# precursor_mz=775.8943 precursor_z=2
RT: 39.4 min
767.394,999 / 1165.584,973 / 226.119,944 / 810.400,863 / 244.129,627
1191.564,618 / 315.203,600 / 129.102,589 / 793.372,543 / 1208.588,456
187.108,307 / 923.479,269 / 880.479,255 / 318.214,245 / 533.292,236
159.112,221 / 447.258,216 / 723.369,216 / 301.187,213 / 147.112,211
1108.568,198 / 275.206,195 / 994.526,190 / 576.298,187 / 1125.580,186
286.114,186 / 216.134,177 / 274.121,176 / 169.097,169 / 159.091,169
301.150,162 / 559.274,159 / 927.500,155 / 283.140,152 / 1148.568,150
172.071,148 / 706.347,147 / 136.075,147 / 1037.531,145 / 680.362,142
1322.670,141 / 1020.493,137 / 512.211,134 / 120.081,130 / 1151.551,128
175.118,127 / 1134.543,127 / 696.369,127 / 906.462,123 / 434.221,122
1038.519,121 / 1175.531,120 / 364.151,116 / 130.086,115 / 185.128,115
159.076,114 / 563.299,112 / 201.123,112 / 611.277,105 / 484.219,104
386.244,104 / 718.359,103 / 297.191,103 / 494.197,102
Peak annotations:
y1 +K 147.11
y2 +K[+43.0058] 318.21
y3 +E 447.26
y4 +E 576.30
y5 +F 723.37
y6 +S 810.40
y7 +I 923.48
y8 +N 1037.53
y10 +GN 1208.59
b2 +VS 187.11
b3 +G 244.13
y1-H2O 129.10
y1-NH3 130.09
y2-NH3 301.19
y4-NH3 559.27
y5-NH3 706.35
y6-NH3 793.37
y7-NH3 906.46
y8-NH3 1020.49
y9-NH3 1134.54
y10-NH3 1191.56
b2-H2O 169.10
b3-H2O 226.12
b7-NH3 611.28
a2 159.11
a3 216.13
internal-GN 172.07
internal-IS 201.12
internal-EK[+43.0058]-H2O 283.14
internal-GNN 286.11
internal-EK[+43.0058] 301.15
internal-SFE 364.15
immonium F 120.08
Rank 1: VSGVGNNISFEEK[+43.0058]K
Assignment confidence: 0.90
Molecular formula: C66H107N19O24 | Precursor error: +0.3 ppm | Cleavages seen: 11 of 13 | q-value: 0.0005 | Measured neutral mass: 1549.774 Da | Stretches of unproven order: V1-S2, G5-N6

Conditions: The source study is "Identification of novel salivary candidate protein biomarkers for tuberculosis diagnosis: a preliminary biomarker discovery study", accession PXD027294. The sample was prepared from Homo sapiens. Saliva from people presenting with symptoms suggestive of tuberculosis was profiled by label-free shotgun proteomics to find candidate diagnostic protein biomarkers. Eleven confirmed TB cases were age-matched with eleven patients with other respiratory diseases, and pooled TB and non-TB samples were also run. Sample details: material: saliva. Cleaved with trypsin. Spectra were acquired by HCD fragmentation; the instrument was Q Exactive.